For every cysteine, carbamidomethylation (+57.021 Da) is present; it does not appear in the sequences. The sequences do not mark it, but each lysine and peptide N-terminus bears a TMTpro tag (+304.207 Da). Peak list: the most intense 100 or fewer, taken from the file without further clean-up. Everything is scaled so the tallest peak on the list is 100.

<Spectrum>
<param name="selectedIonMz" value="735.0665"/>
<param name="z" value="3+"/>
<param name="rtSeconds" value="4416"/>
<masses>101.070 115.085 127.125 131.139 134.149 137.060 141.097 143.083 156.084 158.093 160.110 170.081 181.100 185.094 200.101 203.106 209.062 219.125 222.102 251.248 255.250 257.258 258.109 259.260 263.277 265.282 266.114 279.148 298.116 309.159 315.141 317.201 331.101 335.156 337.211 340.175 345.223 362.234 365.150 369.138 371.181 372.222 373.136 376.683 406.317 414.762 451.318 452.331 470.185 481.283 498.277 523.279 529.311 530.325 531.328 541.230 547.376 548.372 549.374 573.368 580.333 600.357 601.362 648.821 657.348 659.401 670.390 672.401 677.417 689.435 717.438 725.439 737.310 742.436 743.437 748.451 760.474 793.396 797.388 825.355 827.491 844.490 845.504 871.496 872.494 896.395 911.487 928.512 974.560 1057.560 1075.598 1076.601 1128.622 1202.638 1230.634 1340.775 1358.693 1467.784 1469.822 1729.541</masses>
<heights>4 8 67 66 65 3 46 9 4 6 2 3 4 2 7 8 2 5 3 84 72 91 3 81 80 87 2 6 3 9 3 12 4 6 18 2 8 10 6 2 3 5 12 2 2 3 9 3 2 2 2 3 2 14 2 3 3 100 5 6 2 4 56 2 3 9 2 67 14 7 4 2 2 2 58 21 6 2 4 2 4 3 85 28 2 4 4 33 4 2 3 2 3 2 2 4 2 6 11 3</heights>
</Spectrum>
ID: GPAAAAQGEATEPAEPK, probability 99%
Molecular formula: C83[13C]14H157N21[15N]4O32
Monoisotopic mass: 2202.1778 Da
Error: -0.0 ppm
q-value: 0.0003
Precursor neutral mass: 2202.178 Da
Interpreted peaks:
- y2, 548.37
- y5, 845.50
- tag reporter, 127.13
- b5, 672.40
- tag reporter, 131.14
- tag reporter, 134.15
- b6, 743.44
- b4, 601.36
- b8, 928.51
- b7, 871.50
- y4, 748.45
- b3, 530.33
- y3, 677.42
- b1, 362.23
- y1, 451.32
- y3-H2O, 659.40
- a4, 573.37
- y2 isotope, 549.37
- y5-H2O, 827.49
- b8-NH3, 911.49
- imm Q, 101.07
- y7, 1075.60
- y8-H2O, 1128.62
- int(GEA), 258.11
- b12, 1358.69
- b9, 1057.56
- b7 isotope, 872.49
- b3 isotope, 531.33
- y7 isotope, 1076.60
- y13-NH3^2+, 793.40

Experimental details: Species: Cricetulus griseus. The proteins had been digested by trypsin. Data were collected on timsTOF Pro.